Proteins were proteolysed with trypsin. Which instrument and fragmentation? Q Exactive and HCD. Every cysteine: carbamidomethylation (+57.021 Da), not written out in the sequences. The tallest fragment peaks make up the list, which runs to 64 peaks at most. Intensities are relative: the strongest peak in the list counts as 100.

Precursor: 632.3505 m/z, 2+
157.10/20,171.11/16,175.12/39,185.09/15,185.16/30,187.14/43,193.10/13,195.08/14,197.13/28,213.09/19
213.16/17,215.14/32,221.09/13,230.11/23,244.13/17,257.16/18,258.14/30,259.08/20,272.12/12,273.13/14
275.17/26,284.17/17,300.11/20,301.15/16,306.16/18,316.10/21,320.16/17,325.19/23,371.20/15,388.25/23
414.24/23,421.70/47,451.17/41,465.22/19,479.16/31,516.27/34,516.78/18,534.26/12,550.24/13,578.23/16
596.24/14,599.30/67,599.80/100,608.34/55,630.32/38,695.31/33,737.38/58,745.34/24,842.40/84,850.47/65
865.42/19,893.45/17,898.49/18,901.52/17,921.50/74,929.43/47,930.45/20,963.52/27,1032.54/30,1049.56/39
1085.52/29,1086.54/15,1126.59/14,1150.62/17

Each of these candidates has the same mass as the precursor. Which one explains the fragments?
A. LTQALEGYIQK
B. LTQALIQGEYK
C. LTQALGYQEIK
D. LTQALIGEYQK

LTQALEGYIQK, option A.

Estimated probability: 99%
Fragment matches: y2 = 275.17 | y3 = 388.25 | y5 = 608.34 | y6 = 737.38 | y7 = 850.47 | y8 = 921.50 | y9 = 1049.56 | y10 = 1150.62 | b2 = 215.14 | b4 = 414.24 | y2-H2O = 257.16 | y2-NH3 = 258.14 | y9-NH3 = 1032.54 | y9-H2O^2 = 516.27 | b2-H2O = 197.13 | b3-H2O = 325.19 | a2 = 187.14 | TQA internal = 301.15